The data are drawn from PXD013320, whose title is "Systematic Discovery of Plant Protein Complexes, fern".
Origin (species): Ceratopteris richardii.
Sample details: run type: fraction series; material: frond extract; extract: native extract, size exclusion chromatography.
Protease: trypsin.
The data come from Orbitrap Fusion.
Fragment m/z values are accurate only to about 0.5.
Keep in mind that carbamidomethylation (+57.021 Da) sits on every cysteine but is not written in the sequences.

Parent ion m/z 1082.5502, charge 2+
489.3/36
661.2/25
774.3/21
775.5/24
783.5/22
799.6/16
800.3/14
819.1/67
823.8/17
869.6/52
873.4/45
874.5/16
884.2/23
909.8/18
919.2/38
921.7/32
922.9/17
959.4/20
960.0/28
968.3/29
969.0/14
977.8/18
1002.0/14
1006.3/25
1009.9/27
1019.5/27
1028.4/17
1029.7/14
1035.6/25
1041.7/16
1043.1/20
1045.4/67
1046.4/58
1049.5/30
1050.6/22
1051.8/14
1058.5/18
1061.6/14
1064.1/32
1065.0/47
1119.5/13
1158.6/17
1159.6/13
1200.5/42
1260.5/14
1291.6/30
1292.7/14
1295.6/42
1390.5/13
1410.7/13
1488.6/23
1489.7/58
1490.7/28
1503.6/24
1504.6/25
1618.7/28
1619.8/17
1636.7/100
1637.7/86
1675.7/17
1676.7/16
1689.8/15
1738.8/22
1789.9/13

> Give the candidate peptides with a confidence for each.
VEVVTPEDHLGDVIGDLNSR [99%]

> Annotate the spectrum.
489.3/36 y4+
661.2/25 y6+
774.3/21 y7+
775.5/24 none
783.5/22 none
799.6/16 none
800.3/14 none
819.1/67 y15++
823.8/17 none
869.6/52 y16++ or b8+
873.4/45 y8+
874.5/16 y8+ 13C
884.2/23 none
909.8/18 none
919.2/38 y17++
921.7/32 none
922.9/17 none
959.4/20 none
960.0/28 none
968.3/29 none
969.0/14 none
977.8/18 none
1002.0/14 none
1006.3/25 b9+
1009.9/27 none
1019.5/27 none
1028.4/17 y10-NH3+
1029.7/14 none
1035.6/25 none
1041.7/16 none
1043.1/20 none
1045.4/67 y10+
1046.4/58 none
1049.5/30 none
1050.6/22 none
1051.8/14 none
1058.5/18 none
1061.6/14 none
1064.1/32 none
1065.0/47 none
1119.5/13 b10+
1158.6/17 y11+
1159.6/13 y11+ 13C
1200.5/42 none
1260.5/14 none
1291.6/30 b12+
1292.7/14 b12+ 13C
1295.6/42 y12+
1390.5/13 b13+
1410.7/13 y13+
1488.6/23 none
1489.7/58 none
1490.7/28 none
1503.6/24 b14+
1504.6/25 b14+ 13C
1618.7/28 y15-H2O+
1619.8/17 y15-H2O+ 13C
1636.7/100 y15+
1637.7/86 y15+ 13C
1675.7/17 b16+
1676.7/16 b16+ 13C
1689.8/15 none
1738.8/22 none
1789.9/13 none

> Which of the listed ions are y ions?
y4, y6, y7, y8, y10, y11, y12, y13, y15 and y17.

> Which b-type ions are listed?
b9, b10, b12, b13, b14 and b16.

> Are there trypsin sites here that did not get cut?
Missed cleavages: none.